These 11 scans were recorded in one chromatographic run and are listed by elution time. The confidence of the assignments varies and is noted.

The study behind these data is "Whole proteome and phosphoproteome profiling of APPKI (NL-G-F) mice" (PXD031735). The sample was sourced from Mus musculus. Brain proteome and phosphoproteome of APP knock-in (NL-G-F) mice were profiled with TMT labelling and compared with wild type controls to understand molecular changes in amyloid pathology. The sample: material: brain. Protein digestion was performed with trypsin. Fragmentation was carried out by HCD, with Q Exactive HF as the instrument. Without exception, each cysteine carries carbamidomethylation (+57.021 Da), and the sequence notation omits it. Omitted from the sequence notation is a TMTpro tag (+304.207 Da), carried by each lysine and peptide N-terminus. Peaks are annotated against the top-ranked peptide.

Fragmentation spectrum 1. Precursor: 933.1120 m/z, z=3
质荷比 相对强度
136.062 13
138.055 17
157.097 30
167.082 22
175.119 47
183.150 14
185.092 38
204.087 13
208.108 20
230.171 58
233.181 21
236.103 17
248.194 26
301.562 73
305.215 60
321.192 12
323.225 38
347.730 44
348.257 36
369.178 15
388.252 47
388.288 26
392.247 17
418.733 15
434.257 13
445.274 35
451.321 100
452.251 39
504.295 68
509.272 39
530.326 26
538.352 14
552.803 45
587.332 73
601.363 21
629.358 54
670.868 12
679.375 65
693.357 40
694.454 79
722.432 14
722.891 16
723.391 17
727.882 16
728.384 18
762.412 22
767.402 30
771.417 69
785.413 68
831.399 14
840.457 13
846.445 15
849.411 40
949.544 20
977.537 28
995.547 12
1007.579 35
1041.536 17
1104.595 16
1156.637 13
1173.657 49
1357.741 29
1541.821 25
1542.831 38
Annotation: 175.119 y1+ +R; 694.454 y3+ +SK; 347.730 y3++; 1007.579 y6+ +PTD; 504.295 y6++; 452.251 b1+ +M[+15.9949]; 509.272 b2+ +G; 693.357 b4+ +PS; 1173.657 y8-H3PO4+; 587.332 y8-H3PO4++; 1357.741 y10-H3PO4+; 679.375 y10-H3PO4++; 722.891 y11-H3PO4++; 1541.821 y12-H3PO4+; 771.417 y12-H3PO4++; 445.274 b2-CH4SO+; 629.358 b4-CH4SO+; 849.411 b6-H3PO4+; 369.178 PSPS internal; 305.215 whole tag; 723.391 y11-H3PO4++ 13C; 1542.831 y12-H3PO4+ 13C
Call: M[+15.9949]GPSSS[+79.9663]PIPSPSPS[+79.9663]PTDSKR via the M+1 peak
ID confidence: likely, 70%
Close rivals: M[+15.9949]GPSS[+79.9663]SPIPSPSPS[+79.9663]PTDSKR via the M+1 peak - long shot, 20%
Positional isomers that this scan does not fully resolve.

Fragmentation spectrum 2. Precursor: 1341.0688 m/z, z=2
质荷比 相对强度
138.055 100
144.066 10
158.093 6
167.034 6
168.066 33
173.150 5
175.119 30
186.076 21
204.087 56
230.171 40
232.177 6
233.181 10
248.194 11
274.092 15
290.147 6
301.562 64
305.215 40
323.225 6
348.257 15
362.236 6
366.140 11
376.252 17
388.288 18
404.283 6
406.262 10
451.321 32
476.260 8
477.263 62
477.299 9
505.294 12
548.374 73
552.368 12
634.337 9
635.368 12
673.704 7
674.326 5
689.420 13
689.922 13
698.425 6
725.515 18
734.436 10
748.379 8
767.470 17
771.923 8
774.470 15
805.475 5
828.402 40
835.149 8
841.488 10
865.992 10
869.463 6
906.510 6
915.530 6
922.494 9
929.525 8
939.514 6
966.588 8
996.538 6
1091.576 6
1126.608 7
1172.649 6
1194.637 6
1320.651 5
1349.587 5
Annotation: 175.119 y1+ +R; 290.147 y2+ +D; 674.326 y5+ +PTW; 828.402 y7+ +PG; 376.252 b1+ +A; 505.294 b2+ +E; 634.337 b3+ +E; 748.379 b4+ +N; 158.093 y1-NH3+; 1349.587 y13-NH3+; 348.257 a1+; 477.299 a2+; 305.215 whole tag
Call: AEENNS[+79.9663]GVESSGYGSPGPTWDR via the M+1 peak
ID confidence: long shot, 35%
Close rivals: AEENN[+0.9840]SGVES[+79.9663]SGYGSPGPTWDR - long shot, 20%; AEENNSGVESSGYGS[+79.9663]PGPTWDR via the M+1 peak - long shot, 10%; anything else - long shot, 35%

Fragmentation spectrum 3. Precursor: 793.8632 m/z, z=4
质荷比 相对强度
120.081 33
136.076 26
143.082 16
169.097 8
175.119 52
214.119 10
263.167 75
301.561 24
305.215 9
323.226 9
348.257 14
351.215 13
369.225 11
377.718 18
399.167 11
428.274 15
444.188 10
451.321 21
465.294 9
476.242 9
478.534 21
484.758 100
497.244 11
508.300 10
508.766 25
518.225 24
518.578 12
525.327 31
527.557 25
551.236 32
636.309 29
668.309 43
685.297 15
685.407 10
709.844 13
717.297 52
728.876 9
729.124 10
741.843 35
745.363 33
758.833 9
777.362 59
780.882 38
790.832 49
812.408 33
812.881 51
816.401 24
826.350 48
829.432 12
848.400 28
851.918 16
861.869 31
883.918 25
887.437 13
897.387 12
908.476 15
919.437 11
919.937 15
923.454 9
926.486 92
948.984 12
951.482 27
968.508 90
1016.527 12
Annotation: 175.119 y1+ +R; 428.274 y3+ +PR; 525.327 y4+ +P; 263.167 y4++; 685.407 b3+ +RSH; 717.297 b9++; 478.534 b9+++; 790.832 b10++ +F; 527.557 b10+++; 826.350 b11++ +A; 551.236 b11+++; 861.869 b12++ +A; 897.387 b13++ +A; 508.300 y4-NH3+; 968.508 y9-H3PO4+; 484.758 y9-H3PO4++; 377.718 b4-H3PO4++; 1016.527 b6-H3PO4+; 508.766 b6-H3PO4++; 668.309 b9-H3PO4++; 741.843 b10-H3PO4++; 777.362 b11-H3PO4++; 812.881 b12-H3PO4++; 848.400 b13-H3PO4++; 883.918 b14-H3PO4++; 919.437 b15-H3PO4++; 143.082 AA internal; 214.119 AAA internal; 351.215 PPR internal; 120.081 imm F; 136.076 imm Y; 305.215 whole tag; 919.937 b15-H3PO4++ 13C
Call: RSHS[+79.9663]FDM[+15.9949]GDFAAAAAAVPGGYS[+79.9663]PPRR via the M+1 peak
ID confidence: very likely, 90%
Close rivals: RS[+79.9663]HSFDM[+15.9949]GDFAAAAAAVPGGYS[+79.9663]PPRR via the M+1 peak - long shot, 5%
Positional isomers that this scan does not fully resolve.
Chemical formula: C125[13C]7H202N38[15N]2O45P2S
Bond coverage: 9 of 25

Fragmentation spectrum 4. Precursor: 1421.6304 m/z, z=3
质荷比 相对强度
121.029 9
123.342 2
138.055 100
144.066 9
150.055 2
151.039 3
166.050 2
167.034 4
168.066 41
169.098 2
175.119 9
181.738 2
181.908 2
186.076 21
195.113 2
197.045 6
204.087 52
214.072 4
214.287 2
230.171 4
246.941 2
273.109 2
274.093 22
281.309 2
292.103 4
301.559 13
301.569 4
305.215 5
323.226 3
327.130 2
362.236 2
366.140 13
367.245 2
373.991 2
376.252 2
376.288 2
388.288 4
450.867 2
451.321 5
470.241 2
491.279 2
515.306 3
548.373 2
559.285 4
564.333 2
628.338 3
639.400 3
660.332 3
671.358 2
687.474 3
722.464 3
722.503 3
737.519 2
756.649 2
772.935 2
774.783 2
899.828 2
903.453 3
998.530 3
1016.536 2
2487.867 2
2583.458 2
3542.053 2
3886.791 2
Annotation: 175.119 y1+ +R; 515.306 y4+ +PSR; 362.236 b1+ +G; 491.279 b2+ +E; 628.338 b3+ +H; 903.453 b6+ +SST; 1016.536 b7+ +L; 671.358 y6-H3PO4+; 998.530 b7-H2O+; 305.215 whole tag
Call: GEHSSTLPAST[+79.9663]PSYTSGTSPTSLSSLEEDSDSS[+79.9663]PSRR via the M+1 peak
ID confidence: long shot, 25%
Close rivals: GEHSSTLPAS[+79.9663]TPSYTSGTSPTSLSSLEEDSDSS[+79.9663]PSRR via the M+1 peak - long shot, 10%; GEHSSTLPAST[+79.9663]PSYTSGTSPTSLSSLEEDSDS[+79.9663]SPSRR via the M+1 peak - long shot, 5%; anything else - toss-up, 60%
Positional isomers that this scan does not fully resolve.

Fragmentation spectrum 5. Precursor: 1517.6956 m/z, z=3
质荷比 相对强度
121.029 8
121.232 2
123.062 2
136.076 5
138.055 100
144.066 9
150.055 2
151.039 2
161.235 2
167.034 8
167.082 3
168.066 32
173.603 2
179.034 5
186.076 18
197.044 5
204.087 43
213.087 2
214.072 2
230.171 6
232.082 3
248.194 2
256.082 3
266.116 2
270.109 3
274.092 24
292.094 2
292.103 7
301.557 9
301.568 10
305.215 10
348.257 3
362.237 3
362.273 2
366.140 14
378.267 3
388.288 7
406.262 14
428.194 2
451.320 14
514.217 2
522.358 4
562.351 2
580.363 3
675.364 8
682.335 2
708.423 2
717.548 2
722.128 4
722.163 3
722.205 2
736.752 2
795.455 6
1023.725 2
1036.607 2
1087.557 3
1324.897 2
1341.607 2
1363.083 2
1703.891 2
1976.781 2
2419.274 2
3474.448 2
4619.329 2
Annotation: 451.320 y1+ +K; 580.363 y2+ +E; 708.423 y3+ +Q; 795.455 y4+ +S; 1087.557 y6+ +YE; 406.262 b1+ +T; 675.364 b4+ +PGD; 562.351 y2-H2O+; 378.267 a1+; 136.076 imm Y; 305.215 whole tag
Call: TPGDFNYAYQKPENAAGS[+79.9663]PDEEDYDYESQEK via the M+1 peak
ID confidence: long shot, 30%
Close rivals: TPGDFNY[+79.9663]AYQKPENAAGSPDEEDYDYESQEK via the M+1 peak - long shot, 15%; TPGDFNYAY[+79.9663]QKPENAAGSPDEEDYDYESQEK via the M+1 peak - long shot, 5%; anything else - toss-up, 50%
Positional isomers that this scan does not fully resolve.

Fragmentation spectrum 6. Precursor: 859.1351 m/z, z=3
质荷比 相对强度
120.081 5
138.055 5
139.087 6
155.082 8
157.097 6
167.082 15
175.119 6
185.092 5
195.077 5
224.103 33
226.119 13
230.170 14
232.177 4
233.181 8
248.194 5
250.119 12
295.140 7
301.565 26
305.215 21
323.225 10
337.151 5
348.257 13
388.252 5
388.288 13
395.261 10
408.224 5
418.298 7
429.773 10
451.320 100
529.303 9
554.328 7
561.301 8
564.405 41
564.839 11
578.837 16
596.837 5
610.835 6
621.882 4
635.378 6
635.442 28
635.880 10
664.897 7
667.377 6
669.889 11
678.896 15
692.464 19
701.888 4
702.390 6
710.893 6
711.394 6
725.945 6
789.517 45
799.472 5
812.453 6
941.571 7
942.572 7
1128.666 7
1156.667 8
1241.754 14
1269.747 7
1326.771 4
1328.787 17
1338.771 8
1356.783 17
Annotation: 451.320 y1+ +K; 564.405 y2+ +L; 635.442 y3+ +A; 692.464 y4+ +G; 789.517 y5+ +P; 395.261 y5++; 561.301 b7++; 610.835 b8++ +V; 667.377 b9++ +I; 710.893 b10++ +S; 429.773 y6-H3PO4++; 1156.667 b8-CH4SO+; 1269.747 b9-CH4SO+; 1356.783 b10-CH4SO+; 701.888 b10-H2O++; 226.119 PGA internal; 305.215 whole tag; 702.390 b10-H2O++ 13C; 711.394 b10++ 13C
Call: M[+15.9949]ERPSISVISPTS[+79.9663]PGALK via the M+1 peak
ID confidence: likely, 75%
Close rivals: M[+15.9949]ERPSISVIS[+79.9663]PTSPGALK via the M+1 peak - long shot, 20%
Positional isomers that this scan does not fully resolve.

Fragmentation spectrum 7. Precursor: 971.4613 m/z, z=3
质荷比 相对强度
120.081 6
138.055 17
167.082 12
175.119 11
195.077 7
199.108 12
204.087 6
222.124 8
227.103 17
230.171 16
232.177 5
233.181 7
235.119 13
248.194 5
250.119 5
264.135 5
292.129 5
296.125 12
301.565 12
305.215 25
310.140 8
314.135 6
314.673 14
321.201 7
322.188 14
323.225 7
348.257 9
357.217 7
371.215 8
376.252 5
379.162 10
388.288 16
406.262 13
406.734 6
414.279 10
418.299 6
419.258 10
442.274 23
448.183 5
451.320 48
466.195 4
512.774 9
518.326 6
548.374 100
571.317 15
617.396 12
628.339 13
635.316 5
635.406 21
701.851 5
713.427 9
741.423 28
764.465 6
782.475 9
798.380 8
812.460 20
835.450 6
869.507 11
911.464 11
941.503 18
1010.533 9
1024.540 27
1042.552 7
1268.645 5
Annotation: 451.320 y1+ +K; 548.374 y2+ +P; 635.406 y3+ +S; 782.475 y4+ +F; 869.507 y5+ +S; 442.274 b1+ +H; 571.317 b2+ +E; 628.339 b3+ +G; 314.673 b3++; 741.423 b4+ +L; 371.215 b4++; 812.460 b5+ +A; 406.734 b5++; 941.503 b6+ +E; 1042.552 b7+ +T; 1268.645 b9+ +PE; 617.396 y3-H2O+; 764.465 y4-H2O+; 1024.540 b7-H2O+; 512.774 b7-H2O++; 414.279 a1+; 713.427 a4+; 199.108 TP internal; 227.103 PE internal; 120.081 imm F; 305.215 whole tag
Call: HEGLAETPETS[+79.9663]PES[+79.9663]LSFSPK via the M+1 peak
ID confidence: toss-up, 40%
Close rivals: HEGLAETPET[+79.9663]S[+79.9663]PESLSFSPK via the M+1 peak - long shot, 30%; HEGLAET[+79.9663]PETS[+79.9663]PESLSFSPK via the M+1 peak - long shot, 10%; HEGLAETPET[+79.9663]SPES[+79.9663]LSFSPK via the M+1 peak - long shot, 5%
Positional isomers that this scan does not fully resolve.

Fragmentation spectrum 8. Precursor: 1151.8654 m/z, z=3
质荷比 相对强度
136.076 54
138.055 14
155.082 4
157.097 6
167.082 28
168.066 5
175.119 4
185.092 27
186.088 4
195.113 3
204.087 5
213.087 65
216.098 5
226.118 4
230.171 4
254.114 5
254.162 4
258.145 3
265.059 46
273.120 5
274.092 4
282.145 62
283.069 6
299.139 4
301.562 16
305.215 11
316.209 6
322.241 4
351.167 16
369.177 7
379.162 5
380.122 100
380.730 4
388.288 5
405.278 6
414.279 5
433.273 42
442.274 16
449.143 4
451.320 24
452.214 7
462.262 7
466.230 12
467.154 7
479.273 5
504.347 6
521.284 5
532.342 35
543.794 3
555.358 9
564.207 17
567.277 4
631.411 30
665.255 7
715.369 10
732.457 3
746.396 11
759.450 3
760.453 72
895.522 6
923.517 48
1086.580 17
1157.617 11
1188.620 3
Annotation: 283.069 y2+ +S[+79.9663]P; 380.122 y3+ +P; 467.154 y4+ +S; 564.207 y5+ +P; 665.255 y6+ +T; 433.273 b1+ +Q; 532.342 b2+ +V; 631.411 b3+ +V; 760.453 b4+ +E; 923.517 b5+ +Y; 1086.580 b6+ +Y; 1157.617 b7+ +A; 185.092 y2-H3PO4+; 265.059 y2-H2O+; 282.145 y3-H3PO4+; 369.177 y4-H3PO4+; 449.143 y4-H2O+; 466.230 y5-H3PO4+; 567.277 y6-H3PO4+; 405.278 a1+; 504.347 a2+; 732.457 a4+; 895.522 a5+; 155.082 PG internal; 186.088 QG internal; 216.098 SQ internal; 226.118 PGA internal; 254.162 PR internal; 273.120 SQG internal; 479.273 PGAPR internal; 136.076 imm Y; 305.215 whole tag
Call: QVVEYYASQGIS[+79.9663]PGAPRPSTPAM[+15.9949]TPSPS[+79.9663]P via the M+1 peak
ID confidence: toss-up, 50%
Close rivals: QVVEYYASQGISPGAPRPST[+79.9663]PAM[+15.9949]TPSPS[+79.9663]P via the M+1 peak - long shot, 20%; QVVEYYAS[+79.9663]QGISPGAPRPSTPAM[+15.9949]TPSPS[+79.9663]P via the M+1 peak - long shot, 10%; QVVEYYASQGISPGAPRPS[+79.9663]TPAM[+15.9949]TPSPS[+79.9663]P via the M+1 peak - long shot, 5%
Positional isomers that this scan does not fully resolve.

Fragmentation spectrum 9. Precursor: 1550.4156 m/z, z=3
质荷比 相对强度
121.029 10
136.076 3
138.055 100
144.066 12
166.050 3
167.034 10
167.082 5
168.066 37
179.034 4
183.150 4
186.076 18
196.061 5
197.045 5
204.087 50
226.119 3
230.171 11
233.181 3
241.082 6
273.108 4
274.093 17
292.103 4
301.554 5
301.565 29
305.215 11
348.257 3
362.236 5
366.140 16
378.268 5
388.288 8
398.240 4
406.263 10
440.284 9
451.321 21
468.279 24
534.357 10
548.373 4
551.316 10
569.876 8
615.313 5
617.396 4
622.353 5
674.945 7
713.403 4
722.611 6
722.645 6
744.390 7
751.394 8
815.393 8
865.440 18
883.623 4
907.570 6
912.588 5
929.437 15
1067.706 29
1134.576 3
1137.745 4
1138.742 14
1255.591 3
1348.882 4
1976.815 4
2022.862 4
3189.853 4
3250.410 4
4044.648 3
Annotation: 451.321 y1+ +K; 883.623 y2+ +K; 1067.706 y4+ +PS; 534.357 y4++; 1138.742 y5+ +A; 569.876 y5++; 1348.882 y7+ +PI; 674.945 y7++; 468.279 b1+ +Y; 615.313 b2+ +M[+15.9949]; 815.393 b4+ +AE; 929.437 b5+ +N; 1255.591 b9+; 551.316 b2-CH4SO+; 622.353 b3-CH4SO+; 751.394 b4-CH4SO+; 865.440 b5-CH4SO+; 1134.576 b8-CH4SO+; 440.284 a1+; 617.396 PSK internal; 136.076 imm Y; 305.215 whole tag
Call: YM[+15.9949]AENPTAGVVQEEEEDNLEYDS[+79.9663]DGNPIAPSKK via the M+1 peak
ID confidence: likely, 70%
Close rivals: YM[+15.9949]AENPTAGVVQEEEEDNLEY[+79.9663]DSDGNPIAPSKK via the M+1 peak - long shot, 15%; anything else - long shot, 15%
Positional isomers that this scan does not fully resolve.

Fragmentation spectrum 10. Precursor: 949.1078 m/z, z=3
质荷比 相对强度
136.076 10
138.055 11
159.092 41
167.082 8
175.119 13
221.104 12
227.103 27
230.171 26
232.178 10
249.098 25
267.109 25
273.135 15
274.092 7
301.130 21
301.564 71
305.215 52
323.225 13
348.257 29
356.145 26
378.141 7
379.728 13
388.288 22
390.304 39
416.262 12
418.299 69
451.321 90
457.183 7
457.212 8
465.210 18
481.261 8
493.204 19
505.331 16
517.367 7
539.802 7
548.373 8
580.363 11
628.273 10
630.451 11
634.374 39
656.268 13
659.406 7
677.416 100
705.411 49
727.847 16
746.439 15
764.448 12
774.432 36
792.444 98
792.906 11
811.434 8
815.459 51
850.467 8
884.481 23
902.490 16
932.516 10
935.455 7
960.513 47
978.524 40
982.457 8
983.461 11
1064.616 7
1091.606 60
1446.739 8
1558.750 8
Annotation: 451.321 y1+ +K; 580.363 y2+ +E; 677.416 y3+ +P; 764.448 y4+ +S; 418.299 b1+ +I; 505.331 b2+ +S; 634.374 b3+ +E; 705.411 b4+ +A; 792.444 b5+ +S; 978.524 b6+ +W; 1091.606 b7+ +L; 1446.739 b10+ +PEE; 659.406 y3-H2O+; 746.439 y4-H2O+; 774.432 b5-H2O+; 960.513 b6-H2O+; 390.304 a1+; 227.103 PE internal; 249.098 EH-H2O internal; 267.109 EH internal; 273.135 HY-CO internal; 301.130 HY internal; 356.145 PEE internal; 493.204 PEEH internal; 656.268 PEEHY internal; 136.076 imm Y; 159.092 imm W; 305.215 whole tag
Call: ISEASWLPEEHYS[+79.9663]S[+79.9663]SPEK via the M+1 peak
ID confidence: long shot, 30%
Close rivals: ISEASWLPEEHY[+79.9663]S[+79.9663]SSPEK via the M+1 peak - long shot, 20%; ISEASWLPEEHY[+79.9663]SS[+79.9663]SPEK via the M+1 peak - long shot, 20%; ISEASWLPEEHYSS[+79.9663]S[+79.9663]PEK via the M+1 peak - long shot, 10%; anything else - long shot, 20%
Positional isomers that this scan does not fully resolve.

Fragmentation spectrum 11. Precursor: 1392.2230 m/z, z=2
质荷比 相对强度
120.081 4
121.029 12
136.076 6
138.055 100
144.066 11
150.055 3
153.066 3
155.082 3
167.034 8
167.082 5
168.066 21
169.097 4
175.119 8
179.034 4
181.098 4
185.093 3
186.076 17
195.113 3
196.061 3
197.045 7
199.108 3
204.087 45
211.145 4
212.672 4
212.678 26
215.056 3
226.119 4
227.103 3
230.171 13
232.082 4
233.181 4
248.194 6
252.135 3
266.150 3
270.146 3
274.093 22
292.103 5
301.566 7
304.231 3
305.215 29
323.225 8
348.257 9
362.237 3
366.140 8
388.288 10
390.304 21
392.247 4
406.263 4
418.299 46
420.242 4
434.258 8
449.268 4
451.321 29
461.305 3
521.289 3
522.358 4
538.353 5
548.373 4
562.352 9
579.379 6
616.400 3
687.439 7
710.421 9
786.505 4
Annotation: 451.321 y1+ +K; 579.379 y2+ +Q; 710.421 y3+ +M; 418.299 b1+ +L; 616.400 b3+ +PT; 687.439 b4+ +A; 786.505 b5+ +V; 562.352 y2-NH3+; 390.304 a1+; 252.135 PTA-H2O internal; 270.146 PTA internal; 136.076 imm Y; 305.215 whole tag
Call: LPTAVSLYS[+79.9663]PTDEQSVMQK via the M+1 peak
ID confidence: long shot, 25%
Close rivals: LPTAVS[+79.9663]LYSPTDEQSVMQK via the M+1 peak - long shot, 20%; LPTAVSLYSPTDEQS[+79.9663]VMQK via the M+1 peak - long shot, 20%; LPTAVSLY[+79.9663]SPTDEQSVMQK via the M+1 peak - long shot, 5%; anything else - long shot, 30%
Positional isomers that this scan does not fully resolve.